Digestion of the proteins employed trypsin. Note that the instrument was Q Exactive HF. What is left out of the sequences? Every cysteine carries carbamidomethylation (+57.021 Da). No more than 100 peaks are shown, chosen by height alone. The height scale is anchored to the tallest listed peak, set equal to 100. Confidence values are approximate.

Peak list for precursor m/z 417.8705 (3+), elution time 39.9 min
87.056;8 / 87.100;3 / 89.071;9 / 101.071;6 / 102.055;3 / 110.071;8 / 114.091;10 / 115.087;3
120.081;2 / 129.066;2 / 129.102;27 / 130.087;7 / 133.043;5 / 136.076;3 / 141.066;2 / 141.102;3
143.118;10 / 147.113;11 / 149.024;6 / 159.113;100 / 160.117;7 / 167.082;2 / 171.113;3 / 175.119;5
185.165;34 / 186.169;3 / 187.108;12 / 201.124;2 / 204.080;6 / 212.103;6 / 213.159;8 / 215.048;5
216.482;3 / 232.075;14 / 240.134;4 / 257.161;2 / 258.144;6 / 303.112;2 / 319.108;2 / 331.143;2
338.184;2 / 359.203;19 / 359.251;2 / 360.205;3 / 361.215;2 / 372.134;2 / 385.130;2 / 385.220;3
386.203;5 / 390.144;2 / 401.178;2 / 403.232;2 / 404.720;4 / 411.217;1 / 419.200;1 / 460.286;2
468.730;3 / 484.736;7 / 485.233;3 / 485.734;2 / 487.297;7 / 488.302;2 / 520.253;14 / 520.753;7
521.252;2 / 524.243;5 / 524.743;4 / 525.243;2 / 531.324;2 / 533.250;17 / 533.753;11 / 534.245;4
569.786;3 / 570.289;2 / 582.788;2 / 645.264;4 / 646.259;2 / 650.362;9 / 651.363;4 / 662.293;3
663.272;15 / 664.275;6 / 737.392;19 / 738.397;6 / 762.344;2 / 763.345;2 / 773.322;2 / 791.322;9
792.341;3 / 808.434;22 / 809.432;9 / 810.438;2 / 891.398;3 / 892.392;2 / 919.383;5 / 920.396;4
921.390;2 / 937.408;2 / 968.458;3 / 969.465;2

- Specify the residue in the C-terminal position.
  K = lysine.

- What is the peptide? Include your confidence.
  SVEDRFDQQK
Confidence: 0.99

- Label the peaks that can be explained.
  101.071 = imm Q; 102.055 = imm E; 120.081 = imm F; 129.102 = y1-H2O; 130.087 = y1-NH3; 147.113 = y1; 159.113 = a2; 160.117 = a2 isotope; 187.108 = b2; 257.161 = y2-H2O; 258.144 = y2-NH3; 385.220 = y3-H2O; 386.203 = y3-NH3; 401.178 = EDR internal; 403.232 = y3; 411.217 = y6 2+; 419.200 = DRF internal; 468.730 = y7 2+; 524.243 = y8-H2O 2+; 524.743 = y8-H2O 2+ isotope; 525.243 = y8-H2O 2+ 2nd isotope; 533.250 = y8 2+; 533.753 = y8 2+ isotope; 582.788 = y9 2+
Likely interfering peptide: IVACASYKPSR (3+), giving 175.119 = y1; 213.159 = b2; 359.203 = y3; 487.297 = y4; 650.362 = y5; 737.392 = y6; 808.434 = y7; 968.458 = y8